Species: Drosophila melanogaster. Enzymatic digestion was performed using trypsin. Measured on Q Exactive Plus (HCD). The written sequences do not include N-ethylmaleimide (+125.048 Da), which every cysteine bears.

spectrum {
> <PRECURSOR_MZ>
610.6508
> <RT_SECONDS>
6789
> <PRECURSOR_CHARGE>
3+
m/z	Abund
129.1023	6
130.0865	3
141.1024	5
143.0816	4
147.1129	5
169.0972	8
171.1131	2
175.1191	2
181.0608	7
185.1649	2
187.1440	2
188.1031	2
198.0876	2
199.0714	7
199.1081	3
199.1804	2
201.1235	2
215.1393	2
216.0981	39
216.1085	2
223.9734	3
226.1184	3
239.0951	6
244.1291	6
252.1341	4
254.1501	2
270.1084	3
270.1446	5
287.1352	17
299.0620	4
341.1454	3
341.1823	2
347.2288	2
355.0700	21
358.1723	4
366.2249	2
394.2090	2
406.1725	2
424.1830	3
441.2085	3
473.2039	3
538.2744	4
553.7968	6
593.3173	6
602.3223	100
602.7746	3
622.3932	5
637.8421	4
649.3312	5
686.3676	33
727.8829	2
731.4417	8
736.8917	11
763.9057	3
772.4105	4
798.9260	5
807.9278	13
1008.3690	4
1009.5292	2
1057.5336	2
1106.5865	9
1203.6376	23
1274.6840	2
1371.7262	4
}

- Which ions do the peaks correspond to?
  147.1129 y1 +K; 347.2288 y3 +SI; 731.4417 y6 +LRD; 366.2249 y6++; 1009.5292 y8 +YD; 1106.5865 y9 +P; 553.7968 y9++; 1203.6376 y10 +P; 602.3223 y10++; 1274.6840 y11 +A; 637.8421 y11++; 1371.7262 y12 +P; 686.3676 y12++; 736.8917 y13++ +T; 772.4105 y14++ +A; 807.9278 y15++ +A; 216.0981 b2 +SQ; 287.1352 b3 +A; 358.1723 b4 +A; 129.1023 y1-H2O; 130.0865 y1-NH3; 593.3173 y10-H2O++; 727.8829 y13-H2O++; 798.9260 y15-H2O++; 198.0876 b2-H2O; 199.0714 b2-NH3; 270.1084 b3-NH3; 341.1454 b4-NH3; 441.2085 b5-H2O; 188.1031 a2; 141.1024 internal PA-CO; 143.0816 internal AA; 169.0972 internal PA; 171.1131 internal TP-CO; 199.1081 internal TP; 201.1235 internal SI; 226.1184 internal AAT-H2O; 244.1291 internal AAT; 252.1341 internal ATP-H2O; 270.1446 internal ATP; 341.1823 internal AATP; 473.2039 internal PPYD

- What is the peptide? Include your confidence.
  SQAATPAPPYDLRDSIK
Confidence: very high, 99%

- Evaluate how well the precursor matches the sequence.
  The mass error is -0.7 ppm, as the calculated m/z is 610.6513.

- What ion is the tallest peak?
  The peak at m/z 602.3223 is the ion y10++, which here means the last 10 residues (PPYDLRDSIK), charge 2+.

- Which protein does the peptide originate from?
  Enhancer of mRNA-decapping protein 4 homolog (Ge-1, Q9VKK1), residues 1207 to 1223.